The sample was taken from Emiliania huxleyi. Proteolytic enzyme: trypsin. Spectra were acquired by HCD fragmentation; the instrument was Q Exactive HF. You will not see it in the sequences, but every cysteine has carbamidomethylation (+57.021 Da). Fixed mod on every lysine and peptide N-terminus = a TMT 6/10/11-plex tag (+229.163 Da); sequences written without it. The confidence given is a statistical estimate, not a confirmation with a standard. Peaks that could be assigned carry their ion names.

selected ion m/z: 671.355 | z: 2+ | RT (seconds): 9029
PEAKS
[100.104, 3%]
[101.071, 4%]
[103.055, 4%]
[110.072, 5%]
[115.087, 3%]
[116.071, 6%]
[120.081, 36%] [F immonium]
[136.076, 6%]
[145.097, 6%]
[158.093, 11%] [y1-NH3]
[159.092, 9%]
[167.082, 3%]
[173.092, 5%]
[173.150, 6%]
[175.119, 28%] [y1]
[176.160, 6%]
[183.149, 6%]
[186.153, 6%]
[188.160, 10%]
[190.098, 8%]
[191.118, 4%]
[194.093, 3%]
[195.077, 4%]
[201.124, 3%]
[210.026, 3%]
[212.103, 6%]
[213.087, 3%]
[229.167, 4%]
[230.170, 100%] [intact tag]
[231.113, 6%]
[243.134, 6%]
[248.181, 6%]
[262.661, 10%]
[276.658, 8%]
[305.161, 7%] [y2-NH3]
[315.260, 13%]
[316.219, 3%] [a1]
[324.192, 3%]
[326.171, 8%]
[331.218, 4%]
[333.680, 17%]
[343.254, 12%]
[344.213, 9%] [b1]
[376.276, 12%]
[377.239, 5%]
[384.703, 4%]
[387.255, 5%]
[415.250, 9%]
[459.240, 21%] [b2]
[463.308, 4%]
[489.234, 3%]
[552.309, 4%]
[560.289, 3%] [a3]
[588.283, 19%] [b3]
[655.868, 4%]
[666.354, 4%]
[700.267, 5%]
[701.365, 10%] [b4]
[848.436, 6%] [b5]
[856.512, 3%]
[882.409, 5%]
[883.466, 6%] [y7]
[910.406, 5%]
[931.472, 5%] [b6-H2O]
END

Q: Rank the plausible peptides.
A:
#1 NDEIFTAFR (confidence 0.99)

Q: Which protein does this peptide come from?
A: H(+)-transporting two-sector ATPase (ATPVA, R1FNW2), residues 592 to 600 (shared; other genes: 1).

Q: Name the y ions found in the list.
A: y1 and y7.